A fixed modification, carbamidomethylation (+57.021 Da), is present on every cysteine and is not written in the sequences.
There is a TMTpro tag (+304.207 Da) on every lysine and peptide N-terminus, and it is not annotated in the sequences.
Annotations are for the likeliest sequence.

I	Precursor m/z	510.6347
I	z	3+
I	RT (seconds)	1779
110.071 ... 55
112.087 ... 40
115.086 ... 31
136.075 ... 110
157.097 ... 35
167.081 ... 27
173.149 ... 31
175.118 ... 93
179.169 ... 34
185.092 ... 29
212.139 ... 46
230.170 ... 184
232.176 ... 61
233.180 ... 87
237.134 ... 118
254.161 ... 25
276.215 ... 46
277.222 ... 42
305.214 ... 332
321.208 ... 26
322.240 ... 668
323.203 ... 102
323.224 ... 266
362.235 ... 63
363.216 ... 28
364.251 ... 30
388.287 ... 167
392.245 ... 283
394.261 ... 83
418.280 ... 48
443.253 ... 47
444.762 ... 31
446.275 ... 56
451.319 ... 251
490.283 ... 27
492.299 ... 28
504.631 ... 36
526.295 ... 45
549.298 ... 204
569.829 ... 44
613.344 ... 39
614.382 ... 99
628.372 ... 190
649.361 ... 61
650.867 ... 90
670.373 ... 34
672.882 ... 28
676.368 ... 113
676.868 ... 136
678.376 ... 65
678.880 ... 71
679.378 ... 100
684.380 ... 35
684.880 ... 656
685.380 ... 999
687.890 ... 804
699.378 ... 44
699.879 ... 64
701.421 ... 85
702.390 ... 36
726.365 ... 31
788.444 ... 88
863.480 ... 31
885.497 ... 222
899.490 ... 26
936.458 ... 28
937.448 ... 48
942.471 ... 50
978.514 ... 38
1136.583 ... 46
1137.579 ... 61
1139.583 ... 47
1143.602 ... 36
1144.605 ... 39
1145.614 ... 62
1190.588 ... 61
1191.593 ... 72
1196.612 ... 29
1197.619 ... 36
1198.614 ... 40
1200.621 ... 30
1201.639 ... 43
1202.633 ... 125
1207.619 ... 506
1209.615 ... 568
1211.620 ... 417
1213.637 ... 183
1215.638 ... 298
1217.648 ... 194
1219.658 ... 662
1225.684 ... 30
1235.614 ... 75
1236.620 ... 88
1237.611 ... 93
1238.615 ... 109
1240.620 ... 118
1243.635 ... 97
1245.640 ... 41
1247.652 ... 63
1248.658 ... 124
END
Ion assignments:
451.319,y1
614.382,y2
701.421,y3
788.444,y4
885.497,y5
443.253,y5++
569.829,y7++
392.245,b1
323.203,b3++
628.372,b3-NH3
363.216,b4-NH3++
899.490,b6-NH3
364.251,a1
504.631,precursor-H2O+++
112.087,Imm-R-NH3
136.075,Imm-Y
305.214,cleaved tag
Likeliest peptide: SPRPSSYK - 0.90
Elemental formula: C56[13C]14H114N14[15N]4O19; Calculated mass: 1528.8859 Da; Mass error: -2.4 ppm; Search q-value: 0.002; From protein: Plasminogen (PLG, P00747); Location: 627-634; Neutral mass: 1528.882 Da

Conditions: The sample was obtained from Homo sapiens. The digesting enzyme was trypsin. The instrument in this experiment was Orbitrap Exploris 480; ions were fragmented by HCD.